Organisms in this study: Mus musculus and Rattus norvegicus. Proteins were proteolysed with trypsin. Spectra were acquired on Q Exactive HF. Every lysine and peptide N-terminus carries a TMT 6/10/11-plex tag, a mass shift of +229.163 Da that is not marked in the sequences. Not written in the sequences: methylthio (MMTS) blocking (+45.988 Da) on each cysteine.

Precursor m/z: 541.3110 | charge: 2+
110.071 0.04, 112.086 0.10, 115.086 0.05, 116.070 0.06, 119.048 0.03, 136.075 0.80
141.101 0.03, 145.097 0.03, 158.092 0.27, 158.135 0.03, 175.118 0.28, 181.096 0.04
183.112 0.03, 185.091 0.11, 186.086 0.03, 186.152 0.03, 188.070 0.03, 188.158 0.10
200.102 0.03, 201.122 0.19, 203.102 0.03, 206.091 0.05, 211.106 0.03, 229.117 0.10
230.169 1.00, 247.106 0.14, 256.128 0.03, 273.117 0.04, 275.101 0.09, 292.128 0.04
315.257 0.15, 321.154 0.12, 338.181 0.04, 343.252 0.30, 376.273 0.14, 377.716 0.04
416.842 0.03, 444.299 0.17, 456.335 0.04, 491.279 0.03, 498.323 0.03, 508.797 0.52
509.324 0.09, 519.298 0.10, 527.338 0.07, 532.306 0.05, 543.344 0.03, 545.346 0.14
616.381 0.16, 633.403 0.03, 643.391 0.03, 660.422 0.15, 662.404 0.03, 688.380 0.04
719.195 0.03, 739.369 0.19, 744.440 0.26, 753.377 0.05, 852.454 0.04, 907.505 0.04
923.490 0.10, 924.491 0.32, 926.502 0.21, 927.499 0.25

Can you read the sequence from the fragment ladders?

The neutral mass is 1080.607 Da for the 2+ precursor at m/z 541.3110.

For the y series, read from the C-terminus and start from water plus a proton (19.018):
y1 175.118: +156.100 = R
y2 338.181: +163.063 = Y
y(n) 739.369: +401.188 = a gap, left open
From the final y ion to the whole peptide (MH+): 342.25 = L/I with the terminal +229.16

Reading from the N-terminal end, the b series starts at a proton (1.007):
b1 343.252: +342.245 = L/I with the terminal +229.16
b2 444.299: +101.047 = T
b3 545.346: +101.047 = T
b4 616.381: +71.035 = A
b5 744.440: +128.059 = Q
b6 907.505: +163.065 = Y
Gap between the last b ion and the whole peptide (MH+, less water): 156.10 = R

The peptide LTTAQYR is the match, with a theoretical mass of 1080.613 Da. The ladders do not distinguish L from I.

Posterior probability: 0.99
Peak assignments:
- R-NH3 immonium, 112.086
- Y immonium, 136.075
- y1-NH3, 158.092
- y1, 175.118
- tag ion, 230.169
- a1, 315.257
- y2-NH3, 321.154
- y2, 338.181
- b1, 343.252
- b2, 444.299
- b3-H2O, 527.338
- precursor-H2O++, 532.306
- b3, 545.346
- b4, 616.381
- y6, 739.369
- b5, 744.440
- b6, 907.505